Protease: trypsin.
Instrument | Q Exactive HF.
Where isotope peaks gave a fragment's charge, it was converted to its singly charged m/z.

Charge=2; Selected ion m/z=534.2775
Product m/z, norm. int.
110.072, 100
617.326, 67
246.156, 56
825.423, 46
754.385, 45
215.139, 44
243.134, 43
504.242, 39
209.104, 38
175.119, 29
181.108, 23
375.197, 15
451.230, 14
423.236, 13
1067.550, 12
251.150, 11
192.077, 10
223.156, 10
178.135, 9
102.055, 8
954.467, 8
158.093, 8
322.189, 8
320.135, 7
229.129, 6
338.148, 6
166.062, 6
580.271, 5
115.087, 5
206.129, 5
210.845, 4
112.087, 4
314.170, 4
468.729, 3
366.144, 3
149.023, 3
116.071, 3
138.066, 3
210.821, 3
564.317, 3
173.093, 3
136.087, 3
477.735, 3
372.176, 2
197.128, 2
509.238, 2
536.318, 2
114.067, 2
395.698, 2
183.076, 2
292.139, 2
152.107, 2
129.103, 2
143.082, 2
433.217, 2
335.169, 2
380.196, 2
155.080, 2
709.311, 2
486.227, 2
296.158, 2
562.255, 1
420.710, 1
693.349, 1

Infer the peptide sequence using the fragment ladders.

A precursor at m/z 534.2775 with charge 2+ means a neutral mass of 1066.540 Da.

Stepping through the y ions from the C-terminus, beginning from water plus a proton (19.018):
y1 175.119: +156.101 = R
y2 246.156: +71.037 = A
y3 375.197: +129.041 = E
y4 504.242: +129.045 = E
y5 617.326: +113.084 = L/I
y6 754.385: +137.059 = H
y7 825.423: +71.038 = A
y8 954.467: +129.044 = E
Between the last y ion and the whole peptide (MH+): 113.08 = L/I

The b-ion series, read from the N-terminus, with a start of 1.007 (one proton):
b2 243.134: +242.127 = tentatively E + L/I, or K + N, order unknown
b3 314.170: +71.036 = A
b4 451.230: +137.060 = H
b5 564.317: +113.087 = L/I

LEAHLEEAR, calculated mass 1066.541 Da, is the peptide that was matched. The ladders do not distinguish L from I.

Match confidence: very strong
Explained peaks: {"110.072": "immonium H", "617.326": "y5", "246.156": "y2", "825.423": "y7", "754.385": "y6", "215.139": "a2", "243.134": "b2", "504.242": "y4", "209.104": "internal-AH", "175.119": "y1", "181.108": "internal-AH-CO", "375.197": "y3", "451.230": "b4", "423.236": "a4", "1067.550": "prec", "251.150": "internal-HL", "223.156": "internal-HL-CO", "102.055": "immonium E", "954.467": "y8", "158.093": "y1-NH3", "322.189": "internal-AHL", "320.135": "internal-EAH-H2O", "229.129": "y2-NH3", "338.148": "internal-EAH", "112.087": "immonium R-NH3", "314.170": "b3", "468.729": "y8-H2O²⁺", "564.317": "b5", "477.735": "y8²⁺", "372.176": "internal-LEE", "509.238": "internal-HLEE", "536.318": "a5", "433.217": "b4-H2O", "380.196": "internal-HLE", "486.227": "y4-H2O", "296.158": "b3-H2O"}